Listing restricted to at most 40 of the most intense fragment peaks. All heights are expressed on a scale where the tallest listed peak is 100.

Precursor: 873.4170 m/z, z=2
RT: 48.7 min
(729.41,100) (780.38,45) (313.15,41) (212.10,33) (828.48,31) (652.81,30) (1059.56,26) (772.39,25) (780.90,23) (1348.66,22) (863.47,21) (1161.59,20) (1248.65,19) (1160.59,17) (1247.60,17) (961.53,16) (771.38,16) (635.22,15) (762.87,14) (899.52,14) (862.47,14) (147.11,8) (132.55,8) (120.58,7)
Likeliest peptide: DAPNTSTC[Carbamidomethyl]AVPEGSLVK 90%
Precursor mass error: -6.1 ppm | Explained intensity: 64% | Cleavages seen: 8 of 16 | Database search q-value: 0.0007 | Protein match: G protein-regulated inducer of neurite outgrowth 3 (Gprin3, Q8BWS5) | Residues: 139-155 | Organism: Mus musculus | Precursor neutral mass: 1744.819 Da | Residues the ladder does not order: D1-A2, P3-N4, T5-S6, P11-V16
Peak identities:
ion	m/z
y(7)	729.41
y(15)++	780.38
internal PNT	313.15
internal PN	212.10
y(8)	828.48
y(10)	1059.56
y(13)	1348.66
y(11) 13C	1161.59
y(11)	1160.59
y(15)-H2O++	771.38
y(9)	899.52
y(1)	147.11

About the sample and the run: The sample comes from Mus musculus. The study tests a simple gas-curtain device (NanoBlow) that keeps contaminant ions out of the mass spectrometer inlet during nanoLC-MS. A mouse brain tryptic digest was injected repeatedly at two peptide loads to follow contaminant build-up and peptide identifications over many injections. Experimental condition: material: brain tryptic digest; dose: 100 ng peptide injected. Proteins were proteolysed with trypsin. Mass spectrometer: Q Exactive. Fragmentation method: HCD.